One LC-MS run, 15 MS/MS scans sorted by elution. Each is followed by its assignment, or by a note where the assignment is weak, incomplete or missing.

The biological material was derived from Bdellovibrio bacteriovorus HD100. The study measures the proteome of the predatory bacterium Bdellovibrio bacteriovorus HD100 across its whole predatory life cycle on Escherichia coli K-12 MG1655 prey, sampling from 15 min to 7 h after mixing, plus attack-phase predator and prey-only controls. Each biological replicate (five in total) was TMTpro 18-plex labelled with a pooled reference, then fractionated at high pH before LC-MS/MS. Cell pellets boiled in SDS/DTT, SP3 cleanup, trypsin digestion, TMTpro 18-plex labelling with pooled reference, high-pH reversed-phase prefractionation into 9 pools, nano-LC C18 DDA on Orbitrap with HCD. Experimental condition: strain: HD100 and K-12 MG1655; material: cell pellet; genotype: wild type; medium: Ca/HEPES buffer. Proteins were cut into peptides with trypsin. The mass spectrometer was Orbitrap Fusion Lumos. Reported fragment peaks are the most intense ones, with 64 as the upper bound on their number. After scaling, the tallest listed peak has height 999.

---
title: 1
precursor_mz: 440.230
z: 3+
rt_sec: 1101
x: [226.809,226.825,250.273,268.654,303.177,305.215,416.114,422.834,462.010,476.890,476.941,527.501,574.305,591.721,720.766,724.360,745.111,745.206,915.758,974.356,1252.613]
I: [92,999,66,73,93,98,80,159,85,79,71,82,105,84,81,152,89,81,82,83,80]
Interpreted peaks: none
Peptide: no peptide assigned

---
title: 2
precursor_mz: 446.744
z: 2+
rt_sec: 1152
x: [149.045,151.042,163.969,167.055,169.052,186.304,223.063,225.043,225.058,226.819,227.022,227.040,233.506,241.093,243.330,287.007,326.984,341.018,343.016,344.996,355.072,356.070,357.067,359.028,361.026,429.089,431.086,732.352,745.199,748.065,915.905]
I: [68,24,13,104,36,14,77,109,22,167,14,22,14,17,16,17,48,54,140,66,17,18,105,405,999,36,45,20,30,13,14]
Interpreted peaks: none
Peptide: no confident match

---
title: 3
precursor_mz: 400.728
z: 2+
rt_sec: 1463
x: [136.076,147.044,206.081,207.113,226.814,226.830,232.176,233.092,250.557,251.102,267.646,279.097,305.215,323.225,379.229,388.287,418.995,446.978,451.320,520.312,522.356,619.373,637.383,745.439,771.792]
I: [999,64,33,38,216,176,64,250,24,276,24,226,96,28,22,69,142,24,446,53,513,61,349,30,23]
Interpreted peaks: none
Peptide: unknown

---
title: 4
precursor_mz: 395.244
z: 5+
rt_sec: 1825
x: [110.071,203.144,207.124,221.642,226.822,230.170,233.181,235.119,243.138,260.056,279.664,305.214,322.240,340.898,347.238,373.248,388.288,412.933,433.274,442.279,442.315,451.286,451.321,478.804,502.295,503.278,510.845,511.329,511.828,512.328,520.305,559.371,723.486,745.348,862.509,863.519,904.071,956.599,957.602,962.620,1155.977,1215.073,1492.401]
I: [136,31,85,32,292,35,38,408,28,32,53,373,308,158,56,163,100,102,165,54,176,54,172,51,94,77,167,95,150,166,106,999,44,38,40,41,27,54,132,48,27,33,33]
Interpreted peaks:
y1	451.32
y2^2	442.32
y3^2	510.85
y3^3	340.90
y4^2	559.37
y4^3	373.25
y6^3	451.29
b1	433.27
b2	520.31
b2-H2O	502.30
b2-NH3	503.28
int(PH-CO)	207.12
int(PH)	235.12
Imm-H	110.07
whole tag	305.21
Peptide: [TMTpro]-QSTPHPHK[TMTpro]K[TMTpro]
Assignment confidence: firm
PTMs: a TMTpro tag on the N-terminus, a TMTpro tag on K8 and a TMTpro tag on K9

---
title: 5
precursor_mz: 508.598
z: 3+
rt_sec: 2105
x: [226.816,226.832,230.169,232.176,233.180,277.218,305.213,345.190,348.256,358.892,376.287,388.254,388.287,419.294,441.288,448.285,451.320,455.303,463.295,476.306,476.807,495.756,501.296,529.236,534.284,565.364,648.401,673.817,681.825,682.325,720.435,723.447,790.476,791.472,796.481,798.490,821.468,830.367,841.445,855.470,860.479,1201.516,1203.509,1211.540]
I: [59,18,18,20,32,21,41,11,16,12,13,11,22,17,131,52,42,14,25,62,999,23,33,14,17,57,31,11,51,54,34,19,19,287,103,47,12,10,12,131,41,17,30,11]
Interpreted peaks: none
Peptide: no peptide assigned

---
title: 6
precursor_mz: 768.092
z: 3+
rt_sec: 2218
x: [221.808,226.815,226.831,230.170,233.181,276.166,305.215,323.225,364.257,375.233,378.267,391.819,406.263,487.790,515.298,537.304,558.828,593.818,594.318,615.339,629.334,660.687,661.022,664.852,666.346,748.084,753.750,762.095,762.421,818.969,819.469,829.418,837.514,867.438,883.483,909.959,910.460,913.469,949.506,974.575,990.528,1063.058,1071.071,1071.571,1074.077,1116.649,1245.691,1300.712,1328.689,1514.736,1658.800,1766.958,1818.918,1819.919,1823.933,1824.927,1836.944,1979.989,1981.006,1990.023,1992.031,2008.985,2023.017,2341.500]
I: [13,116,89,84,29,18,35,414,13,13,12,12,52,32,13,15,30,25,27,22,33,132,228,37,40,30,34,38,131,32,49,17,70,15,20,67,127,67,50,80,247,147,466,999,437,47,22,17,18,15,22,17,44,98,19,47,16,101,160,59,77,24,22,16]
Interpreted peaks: none
Peptide: unassigned

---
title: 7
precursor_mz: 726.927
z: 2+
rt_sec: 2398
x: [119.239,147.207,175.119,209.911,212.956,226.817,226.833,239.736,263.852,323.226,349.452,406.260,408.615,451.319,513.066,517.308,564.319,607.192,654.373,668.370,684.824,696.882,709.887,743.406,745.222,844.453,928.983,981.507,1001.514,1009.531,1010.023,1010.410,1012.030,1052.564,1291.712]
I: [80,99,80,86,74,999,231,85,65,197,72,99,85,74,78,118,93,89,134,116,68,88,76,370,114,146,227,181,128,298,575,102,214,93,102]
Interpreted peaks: none
Peptide: no confident match

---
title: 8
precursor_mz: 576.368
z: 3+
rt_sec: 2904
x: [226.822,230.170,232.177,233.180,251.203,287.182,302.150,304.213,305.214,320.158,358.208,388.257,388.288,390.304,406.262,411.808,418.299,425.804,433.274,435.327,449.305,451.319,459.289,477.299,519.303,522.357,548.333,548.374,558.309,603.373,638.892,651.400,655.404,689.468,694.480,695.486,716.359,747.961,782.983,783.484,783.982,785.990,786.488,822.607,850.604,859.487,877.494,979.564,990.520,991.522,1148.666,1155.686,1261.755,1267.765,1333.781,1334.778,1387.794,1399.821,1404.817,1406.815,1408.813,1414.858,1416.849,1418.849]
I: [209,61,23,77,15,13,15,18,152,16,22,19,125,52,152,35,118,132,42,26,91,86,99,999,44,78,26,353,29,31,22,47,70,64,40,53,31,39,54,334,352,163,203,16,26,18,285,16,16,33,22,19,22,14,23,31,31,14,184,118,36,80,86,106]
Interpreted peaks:
y1	451.32
y2	522.36
y3	651.40
y5	877.49
y6^2	655.40
b1	418.30
b2	850.60
b2^2	425.80
b5^2	603.37
b6^2	638.89
y5-H2O	859.49
a1	390.30
a2	822.61
whole tag	305.21
Peptide: [TMTpro]-LK[TMTpro]PEEAK[TMTpro]
Assignment confidence: fair

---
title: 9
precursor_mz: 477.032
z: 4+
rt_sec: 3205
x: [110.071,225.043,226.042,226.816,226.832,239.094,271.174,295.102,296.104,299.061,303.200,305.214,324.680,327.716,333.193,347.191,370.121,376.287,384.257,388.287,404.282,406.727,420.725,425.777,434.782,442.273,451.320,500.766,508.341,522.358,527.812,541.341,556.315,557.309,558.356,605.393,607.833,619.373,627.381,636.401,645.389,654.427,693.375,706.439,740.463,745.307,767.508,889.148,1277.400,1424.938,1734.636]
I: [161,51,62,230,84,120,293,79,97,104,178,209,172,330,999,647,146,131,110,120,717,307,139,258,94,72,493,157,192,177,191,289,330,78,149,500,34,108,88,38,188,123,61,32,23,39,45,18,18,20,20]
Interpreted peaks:
y1	451.32
y2	522.36
y3	636.40
b1	404.28
b2	541.34
b2^2	271.17
b3	654.43
b3^2	327.72
b4	767.51
b4^2	384.26
b5^2	434.78
b7^2	527.81
y3-NH3	619.37
b5-H2O^2	425.78
a1	376.29
Imm-H	110.07
whole tag	305.21
Peptide: [TMTpro]-VHLITADNTNAK[TMTpro]
Assignment confidence: firm
PTMs: a TMTpro tag on the N-terminus and a TMTpro tag on K12

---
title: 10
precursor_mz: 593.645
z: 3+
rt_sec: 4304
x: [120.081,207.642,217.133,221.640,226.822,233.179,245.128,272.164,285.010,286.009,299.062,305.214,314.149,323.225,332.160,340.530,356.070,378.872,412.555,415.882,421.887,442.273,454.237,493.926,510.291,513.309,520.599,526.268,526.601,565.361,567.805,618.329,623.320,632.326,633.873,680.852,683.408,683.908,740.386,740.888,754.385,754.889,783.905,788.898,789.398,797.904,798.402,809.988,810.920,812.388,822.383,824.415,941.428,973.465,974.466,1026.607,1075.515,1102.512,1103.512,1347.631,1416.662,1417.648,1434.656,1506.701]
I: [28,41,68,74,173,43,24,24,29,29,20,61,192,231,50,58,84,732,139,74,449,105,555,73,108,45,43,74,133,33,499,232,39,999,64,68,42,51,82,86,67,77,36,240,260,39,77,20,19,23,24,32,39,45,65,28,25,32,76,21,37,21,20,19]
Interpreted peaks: none
Peptide: unassigned

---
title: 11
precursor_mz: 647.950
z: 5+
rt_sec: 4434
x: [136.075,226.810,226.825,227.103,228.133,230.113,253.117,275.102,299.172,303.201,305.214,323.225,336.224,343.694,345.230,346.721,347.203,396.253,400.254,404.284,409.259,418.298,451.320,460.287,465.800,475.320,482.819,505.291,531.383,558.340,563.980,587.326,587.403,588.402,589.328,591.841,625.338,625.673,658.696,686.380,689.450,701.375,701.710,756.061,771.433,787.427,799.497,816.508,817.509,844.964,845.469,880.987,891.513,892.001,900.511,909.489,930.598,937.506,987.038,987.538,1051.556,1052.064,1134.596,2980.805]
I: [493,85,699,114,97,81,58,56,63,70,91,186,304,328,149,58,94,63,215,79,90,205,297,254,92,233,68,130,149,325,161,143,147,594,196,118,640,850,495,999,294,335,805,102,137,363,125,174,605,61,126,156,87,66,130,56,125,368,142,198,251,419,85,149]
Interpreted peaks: none
Peptide: unknown

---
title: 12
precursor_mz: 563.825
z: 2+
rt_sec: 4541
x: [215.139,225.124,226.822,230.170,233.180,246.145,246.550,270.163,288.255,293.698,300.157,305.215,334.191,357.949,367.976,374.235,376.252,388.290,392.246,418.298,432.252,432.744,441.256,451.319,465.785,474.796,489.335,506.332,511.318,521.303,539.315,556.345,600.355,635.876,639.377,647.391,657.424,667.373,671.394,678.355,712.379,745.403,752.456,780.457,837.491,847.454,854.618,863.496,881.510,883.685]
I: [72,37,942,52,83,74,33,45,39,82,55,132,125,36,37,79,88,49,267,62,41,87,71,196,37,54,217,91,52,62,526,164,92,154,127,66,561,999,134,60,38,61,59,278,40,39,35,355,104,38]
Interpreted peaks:
y2	246.15
b1	392.25
b2	539.32
b3	667.37
b4	780.46
b5	881.51
b2-H2O	521.30
b5-H2O	863.50
a2	511.32
a3	639.38
whole tag	305.22
Peptide: [TMTpro]-SFQLTLN
Assignment confidence: tentative

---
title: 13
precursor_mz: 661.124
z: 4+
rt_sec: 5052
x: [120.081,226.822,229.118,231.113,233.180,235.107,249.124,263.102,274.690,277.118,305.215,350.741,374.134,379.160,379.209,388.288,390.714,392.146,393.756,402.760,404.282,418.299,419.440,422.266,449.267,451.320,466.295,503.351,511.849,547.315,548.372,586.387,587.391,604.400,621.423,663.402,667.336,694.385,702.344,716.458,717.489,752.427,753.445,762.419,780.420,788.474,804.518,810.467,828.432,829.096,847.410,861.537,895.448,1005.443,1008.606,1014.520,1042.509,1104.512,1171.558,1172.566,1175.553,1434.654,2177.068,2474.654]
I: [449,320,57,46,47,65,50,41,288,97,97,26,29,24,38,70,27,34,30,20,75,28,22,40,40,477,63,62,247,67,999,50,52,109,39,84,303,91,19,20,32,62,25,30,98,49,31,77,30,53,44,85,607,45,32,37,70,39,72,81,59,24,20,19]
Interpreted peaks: none
Peptide: none found

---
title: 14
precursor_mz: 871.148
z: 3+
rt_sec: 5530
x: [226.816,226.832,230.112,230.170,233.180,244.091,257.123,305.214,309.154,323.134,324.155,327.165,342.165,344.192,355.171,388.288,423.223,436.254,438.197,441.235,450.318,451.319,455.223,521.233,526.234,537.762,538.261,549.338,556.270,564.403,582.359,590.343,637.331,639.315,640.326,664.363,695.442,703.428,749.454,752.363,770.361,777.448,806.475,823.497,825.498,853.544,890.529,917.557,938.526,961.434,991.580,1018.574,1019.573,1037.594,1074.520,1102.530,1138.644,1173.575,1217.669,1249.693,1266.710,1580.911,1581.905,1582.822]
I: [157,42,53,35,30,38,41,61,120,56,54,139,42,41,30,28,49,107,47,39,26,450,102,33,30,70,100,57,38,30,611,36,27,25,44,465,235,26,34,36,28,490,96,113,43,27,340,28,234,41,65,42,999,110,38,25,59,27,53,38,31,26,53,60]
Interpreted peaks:
y1	451.32
y2	582.36
y3	695.44
y4	823.50
y5	938.53
y6	1037.59
y7	1138.64
y8	1266.71
b1	436.25
b2	549.34
b3	664.36
b4	777.45
b5	890.53
b6	1019.57
b8	1217.67
y4-NH3	806.48
a4	749.45
a6	991.58
int(TQ)	230.11
int(DQ)	244.09
int(QQ)	257.12
int(PTQ-H2O)	309.15
int(PTQ)	327.17
int(LEPT)	441.24
int(PTQQ)	455.22
int(PTQQT)	556.27
whole tag	305.21
Peptide: [TMTpro]-MLDILEPTQQTVDQLMK[TMTpro]
Assignment confidence: firm
PTMs: a TMTpro tag on the N-terminus and a TMTpro tag on K17

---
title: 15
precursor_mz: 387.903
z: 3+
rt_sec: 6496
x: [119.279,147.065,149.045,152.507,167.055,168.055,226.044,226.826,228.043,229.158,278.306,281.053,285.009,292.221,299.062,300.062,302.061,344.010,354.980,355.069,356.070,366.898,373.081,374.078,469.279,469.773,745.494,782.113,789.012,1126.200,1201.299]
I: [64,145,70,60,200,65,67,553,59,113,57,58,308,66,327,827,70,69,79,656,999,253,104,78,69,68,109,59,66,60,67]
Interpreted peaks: none
Peptide: no peptide assigned